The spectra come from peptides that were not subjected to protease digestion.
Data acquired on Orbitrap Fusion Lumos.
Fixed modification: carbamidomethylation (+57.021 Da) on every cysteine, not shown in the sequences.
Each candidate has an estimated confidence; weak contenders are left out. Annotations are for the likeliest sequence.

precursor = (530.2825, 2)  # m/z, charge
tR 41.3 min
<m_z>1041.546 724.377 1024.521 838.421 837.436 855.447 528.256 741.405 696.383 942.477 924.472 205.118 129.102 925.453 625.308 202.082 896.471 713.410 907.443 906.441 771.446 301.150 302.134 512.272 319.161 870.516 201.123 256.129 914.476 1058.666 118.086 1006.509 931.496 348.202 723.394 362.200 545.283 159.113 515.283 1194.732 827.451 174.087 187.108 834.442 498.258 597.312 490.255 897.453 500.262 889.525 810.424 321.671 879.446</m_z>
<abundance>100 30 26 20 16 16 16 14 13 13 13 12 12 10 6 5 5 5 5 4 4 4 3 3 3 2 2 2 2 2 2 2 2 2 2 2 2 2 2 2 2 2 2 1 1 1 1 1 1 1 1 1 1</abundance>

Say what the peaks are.
- 118.086: y1
- 174.087: internal NS-CO
- 187.108: y2-H2O
- 202.082: internal NS
- 205.118: y2
- 301.150: y3-H2O
- 302.134: y3-NH3
- 319.161: y3
- 321.671: b5++
- 362.200: b6-H2O++
- 498.258: y5-NH3
- 515.283: y5
- 528.256: b4-NH3
- 545.283: b4
- 625.308: b5-NH3
- 713.410: a6
- 723.394: b6-H2O
- 724.377: b6-NH3
- 741.405: b6
- 827.451: a7
- 834.442: y7
- 837.436: b7-H2O
- 838.421: b7-NH3
- 855.447: b7
- 914.476: y8-NH3
- 924.472: b8-H2O
- 925.453: b8-NH3
- 931.496: y8
- 942.477: b8

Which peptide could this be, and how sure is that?
  QPRYPVNSV (0.99)

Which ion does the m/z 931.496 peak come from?
The ion y8 gives the peak at m/z 931.496; it corresponds to the last 8 residues (PRYPVNSV), charge 1+.

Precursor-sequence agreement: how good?
Calculated m/z 530.2827 implies an error of -0.4 ppm.